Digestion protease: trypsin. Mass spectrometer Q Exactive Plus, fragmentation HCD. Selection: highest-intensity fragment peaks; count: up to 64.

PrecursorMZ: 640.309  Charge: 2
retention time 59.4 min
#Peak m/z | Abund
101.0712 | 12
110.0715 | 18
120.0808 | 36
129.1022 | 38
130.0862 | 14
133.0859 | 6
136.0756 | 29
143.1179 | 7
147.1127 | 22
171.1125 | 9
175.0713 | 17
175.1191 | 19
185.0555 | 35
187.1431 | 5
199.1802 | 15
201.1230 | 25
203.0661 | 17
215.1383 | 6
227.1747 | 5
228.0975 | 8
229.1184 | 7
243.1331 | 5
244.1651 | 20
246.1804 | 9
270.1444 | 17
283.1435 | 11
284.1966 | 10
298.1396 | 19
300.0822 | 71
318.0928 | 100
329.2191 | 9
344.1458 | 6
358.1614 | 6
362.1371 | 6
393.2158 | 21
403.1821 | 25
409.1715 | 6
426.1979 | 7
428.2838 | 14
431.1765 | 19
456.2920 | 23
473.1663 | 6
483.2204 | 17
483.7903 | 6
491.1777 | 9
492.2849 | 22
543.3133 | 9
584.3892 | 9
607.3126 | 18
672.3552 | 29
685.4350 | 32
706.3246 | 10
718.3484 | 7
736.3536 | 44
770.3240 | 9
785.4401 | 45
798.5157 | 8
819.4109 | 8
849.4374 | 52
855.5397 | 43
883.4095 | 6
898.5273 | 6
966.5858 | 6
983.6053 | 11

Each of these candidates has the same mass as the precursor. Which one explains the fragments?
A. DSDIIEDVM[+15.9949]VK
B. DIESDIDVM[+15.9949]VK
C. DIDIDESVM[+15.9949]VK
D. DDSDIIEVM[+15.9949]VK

The peptide is DSDIIEDVM[+15.9949]VK (A). Match counts for b and y ions: 10 for A, 7 for B, 6 for C and 5 for D.

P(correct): 0.99
Interpreted peaks: 147.1127: y(1), 246.1804: y(2), 393.2158: y(3), 492.2849: y(4), 607.3126: y(5), 736.3536: y(6), 849.4374: y(7), 203.0661: b(2), 318.0928: b(3), 431.1765: b(4), 129.1022: y(1)-H2O, 130.0862: y(1)-NH3, 329.2191: y(3)-CH4SO, 428.2838: y(4)-CH4SO, 543.3133: y(5)-CH4SO, 672.3552: y(6)-CH4SO, 718.3484: y(6)-H2O, 785.4401: y(7)-CH4SO, 898.5273: y(8)-CH4SO, 185.0555: b(2)-H2O, 300.0822: b(3)-H2O, 770.3240: b(7)-H2O, 175.0713: a(2), 403.1821: a(4), 199.1802: int(II-CO), 201.1230: int(DI-CO), 215.1383: int(IE-CO), 227.1747: int(II), 229.1184: int(DI), 243.1331: int(IE), 344.1458: int(EDV), 358.1614: int(IED), 362.1371: int(DVM[+15.9949]), 491.1777: int(EDVM[+15.9949])